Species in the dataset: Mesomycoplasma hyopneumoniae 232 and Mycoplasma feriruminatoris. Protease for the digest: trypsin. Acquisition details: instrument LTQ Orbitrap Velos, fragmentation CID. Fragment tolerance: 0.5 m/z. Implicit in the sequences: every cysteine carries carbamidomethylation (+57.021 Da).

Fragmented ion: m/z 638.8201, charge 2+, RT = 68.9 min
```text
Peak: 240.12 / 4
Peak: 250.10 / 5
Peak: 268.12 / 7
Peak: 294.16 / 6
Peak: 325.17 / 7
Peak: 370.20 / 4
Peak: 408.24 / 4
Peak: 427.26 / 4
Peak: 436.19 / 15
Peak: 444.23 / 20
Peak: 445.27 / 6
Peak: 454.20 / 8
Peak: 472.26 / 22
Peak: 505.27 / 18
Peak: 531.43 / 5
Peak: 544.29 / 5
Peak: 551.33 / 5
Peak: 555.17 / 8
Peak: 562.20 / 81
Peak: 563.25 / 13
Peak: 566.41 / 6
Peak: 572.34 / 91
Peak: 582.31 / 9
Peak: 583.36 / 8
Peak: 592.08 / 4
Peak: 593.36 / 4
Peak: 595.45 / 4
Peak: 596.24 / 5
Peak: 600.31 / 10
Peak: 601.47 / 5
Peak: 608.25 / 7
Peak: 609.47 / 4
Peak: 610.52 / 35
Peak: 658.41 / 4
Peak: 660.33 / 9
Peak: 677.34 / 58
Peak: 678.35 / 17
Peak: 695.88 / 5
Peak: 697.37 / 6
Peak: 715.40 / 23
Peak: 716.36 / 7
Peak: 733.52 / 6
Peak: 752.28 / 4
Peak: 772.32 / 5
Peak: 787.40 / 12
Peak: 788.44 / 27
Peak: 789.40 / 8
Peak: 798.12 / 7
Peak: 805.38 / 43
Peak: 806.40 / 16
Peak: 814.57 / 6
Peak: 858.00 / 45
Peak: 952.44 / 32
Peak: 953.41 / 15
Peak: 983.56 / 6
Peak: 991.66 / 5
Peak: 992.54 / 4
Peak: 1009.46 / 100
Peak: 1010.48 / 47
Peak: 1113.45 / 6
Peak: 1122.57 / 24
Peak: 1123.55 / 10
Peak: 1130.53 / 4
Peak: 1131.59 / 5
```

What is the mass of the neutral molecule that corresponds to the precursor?
The expression (m/z − 1.00728) × 2 evaluates to 1275.626 Da.

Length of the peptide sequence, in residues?
12 residues long.

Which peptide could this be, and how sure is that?
GPIGFQNGPDFK (confidence 99%)

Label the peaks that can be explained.
294.16 -> y(2), 563.25 -> y(5), 677.34 -> y(6), 805.38 -> y(7), 952.44 -> y(8), 1009.46 -> y(9), 505.27 -> y(9)++, 1122.57 -> y(10), 562.20 -> y(10)++, 610.52 -> y(11)++, 268.12 -> b(3), 325.17 -> b(4), 472.26 -> b(5), 600.31 -> b(6), 983.56 -> b(10), 1130.53 -> b(11), 660.33 -> y(6)-NH3, 787.40 -> y(7)-H2O, 788.44 -> y(7)-NH3, 250.10 -> b(3)-H2O, 454.20 -> b(5)-H2O, 582.31 -> b(6)-H2O, 697.37 -> b(7)-NH3, 1113.45 -> b(11)-NH3, 240.12 -> a(3), 444.23 -> a(5), 601.47 -> b(6) isotope, 678.35 -> y(6) isotope, 789.40 -> y(7)-NH3 isotope, 806.40 -> y(7) isotope, 953.41 -> y(8) isotope, 1010.48 -> y(9) isotope, 1123.55 -> y(10) isotope

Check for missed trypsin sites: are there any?
No missed sites.